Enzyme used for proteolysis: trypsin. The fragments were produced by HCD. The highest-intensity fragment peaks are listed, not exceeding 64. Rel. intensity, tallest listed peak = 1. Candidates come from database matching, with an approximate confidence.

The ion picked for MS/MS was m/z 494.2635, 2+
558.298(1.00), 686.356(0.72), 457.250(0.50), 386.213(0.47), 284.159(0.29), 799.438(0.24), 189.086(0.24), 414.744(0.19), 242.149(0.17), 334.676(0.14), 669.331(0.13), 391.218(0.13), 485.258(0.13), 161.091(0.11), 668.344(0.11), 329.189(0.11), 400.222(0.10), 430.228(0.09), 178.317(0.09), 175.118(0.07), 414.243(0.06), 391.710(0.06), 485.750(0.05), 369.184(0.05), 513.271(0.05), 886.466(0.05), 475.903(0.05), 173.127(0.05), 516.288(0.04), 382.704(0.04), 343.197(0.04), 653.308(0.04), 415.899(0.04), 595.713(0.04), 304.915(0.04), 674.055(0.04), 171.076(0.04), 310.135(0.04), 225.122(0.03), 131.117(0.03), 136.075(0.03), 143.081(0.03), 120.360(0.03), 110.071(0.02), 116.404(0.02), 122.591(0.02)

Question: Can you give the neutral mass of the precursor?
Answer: 986.512 Da, the result of (m/z minus 1.00728) times 2.

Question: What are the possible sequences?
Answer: TSLQTAGPGR (prob. 0.99)

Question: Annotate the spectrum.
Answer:
161.091  a2
171.076  b2-H2O
175.118  y1
189.086  b2
242.149  int(LQ)
284.159  b3-H2O
329.189  y3
334.676  y7-H2O^2
343.197  int(LQT)
369.184  y4-NH3
386.213  y4
391.218  y8-H2O^2
391.710  y8-NH3^2
400.222  y8^2
430.228  b4
457.250  y5
485.258  prec-H2O^2
485.750  prec-NH3^2
558.298  y6
668.344  y7-H2O
669.331  y7-NH3
686.356  y7
799.438  y8
886.466  y9

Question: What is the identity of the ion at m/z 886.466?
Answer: You are looking at y9 at m/z 886.466, which corresponds to the last 9 residues (SLQTAGPGR), charge 1+.

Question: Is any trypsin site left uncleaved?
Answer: None were missed.